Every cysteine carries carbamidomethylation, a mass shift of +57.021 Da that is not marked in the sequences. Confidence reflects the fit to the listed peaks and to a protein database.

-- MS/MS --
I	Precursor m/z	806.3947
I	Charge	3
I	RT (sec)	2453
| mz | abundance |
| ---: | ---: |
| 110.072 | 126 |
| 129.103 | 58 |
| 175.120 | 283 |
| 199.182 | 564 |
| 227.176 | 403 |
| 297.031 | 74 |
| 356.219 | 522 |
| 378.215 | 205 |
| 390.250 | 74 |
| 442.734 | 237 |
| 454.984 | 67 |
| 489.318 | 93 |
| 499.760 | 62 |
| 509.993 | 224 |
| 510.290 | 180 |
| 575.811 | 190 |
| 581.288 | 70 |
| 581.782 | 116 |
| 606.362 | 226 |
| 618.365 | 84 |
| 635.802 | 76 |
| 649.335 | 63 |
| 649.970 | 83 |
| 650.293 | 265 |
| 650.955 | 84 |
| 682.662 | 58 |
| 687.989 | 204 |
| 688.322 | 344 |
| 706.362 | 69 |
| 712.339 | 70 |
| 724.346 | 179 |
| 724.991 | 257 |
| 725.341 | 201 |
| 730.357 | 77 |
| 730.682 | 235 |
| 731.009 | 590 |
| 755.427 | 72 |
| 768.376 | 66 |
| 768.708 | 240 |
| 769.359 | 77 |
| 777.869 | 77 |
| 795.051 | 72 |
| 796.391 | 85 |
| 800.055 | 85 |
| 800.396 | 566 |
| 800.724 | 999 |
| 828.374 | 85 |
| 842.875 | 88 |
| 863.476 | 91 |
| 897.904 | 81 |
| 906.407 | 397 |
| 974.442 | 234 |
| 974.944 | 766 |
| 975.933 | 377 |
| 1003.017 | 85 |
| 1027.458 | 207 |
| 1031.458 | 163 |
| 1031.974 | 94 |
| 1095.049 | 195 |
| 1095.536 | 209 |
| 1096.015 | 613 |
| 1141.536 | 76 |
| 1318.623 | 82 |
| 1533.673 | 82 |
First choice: IIEIHQEMFN[Deamidated]YNEHEVSKR, probability 65%; or IIEIHQEMFNYN[Deamidated]EHEVSKR, probability 35%
The peaks do not settle the modification site.
Protein's organism: Homo sapiens
Precursor neutral mass: 2416.162 Da
Assignments (first sequence): 800.724 (p-NH3^3+) | 974.944 (y15^2+) | 1096.015 (y17^2+) | 731.009 (y17^3+) | 800.396 (p-H2O^3+) | 199.182 (a2) | 356.219 (b3) | 227.176 (b2) | 906.407 (y14^2+) | 688.322 (y16^3+ iso1) | 175.120 (y1) | 442.734 (y7^2+) | 606.362 (b5) | 378.215 (y6^2+) | 687.989 (y16^3+) | 1031.458 (y16^2+) | 110.072 (Imm-H) | 489.318 (y4) | 863.476 (b7) | 618.365 (y5) | 897.904 (y14-NH3^2+) | 769.359 (y12-NH3^2+) | 777.869 (y12^2+) | 390.250 (y3) | 755.427 (y6) | 581.288 (y9^2+) | 712.339 (y11^2+) | 499.760 (y8^2+)

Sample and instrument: The sample derives from Homo sapiens. The enzyme used for digestion was trypsin. The spectra were recorded with HCD fragmentation.